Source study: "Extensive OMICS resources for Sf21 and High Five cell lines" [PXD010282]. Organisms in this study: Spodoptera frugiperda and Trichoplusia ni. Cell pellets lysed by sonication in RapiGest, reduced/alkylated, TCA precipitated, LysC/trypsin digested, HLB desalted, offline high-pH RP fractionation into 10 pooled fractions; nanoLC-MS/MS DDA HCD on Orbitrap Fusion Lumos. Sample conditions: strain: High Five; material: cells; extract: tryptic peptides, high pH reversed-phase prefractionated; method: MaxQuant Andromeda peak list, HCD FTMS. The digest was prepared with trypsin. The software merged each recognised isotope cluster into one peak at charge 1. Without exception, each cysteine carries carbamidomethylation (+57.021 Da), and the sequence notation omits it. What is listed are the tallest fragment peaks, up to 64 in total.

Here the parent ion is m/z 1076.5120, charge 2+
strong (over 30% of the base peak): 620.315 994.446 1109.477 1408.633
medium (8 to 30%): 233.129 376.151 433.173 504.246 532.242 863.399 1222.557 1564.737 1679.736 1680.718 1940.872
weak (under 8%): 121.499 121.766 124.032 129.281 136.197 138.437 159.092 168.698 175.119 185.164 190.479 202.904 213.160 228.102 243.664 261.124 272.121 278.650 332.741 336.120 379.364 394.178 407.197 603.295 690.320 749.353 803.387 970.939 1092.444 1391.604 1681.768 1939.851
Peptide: LVPYDGVWLDMNEPSNFR, 99%
Mods: none; Chemical formula: C98H142N24O29S; Cleavages seen: 11 of 17; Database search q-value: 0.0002; Organism: Trichoplusia ni; Order not shown by the fragments: L1-V2, P3-Y4, G6-V7, P14-F17
Annotated peaks:
ion	m/z
y1	175.119
y5	620.315
y6	749.353
y7	863.399
y8	994.446
y9	1109.477
y10	1222.557
y11	1408.633
y13	1564.737
y14	1679.736
y16	1939.851
b2	213.160
y5-17	603.295
y9-17	1092.444
y11-17	1391.604
a2	185.164
internal PY-28	233.129
internal PY	261.124
internal YDG	336.120
internal PYD	376.151
internal PYDG	433.173
internal PYDGV	532.242
imm W	159.092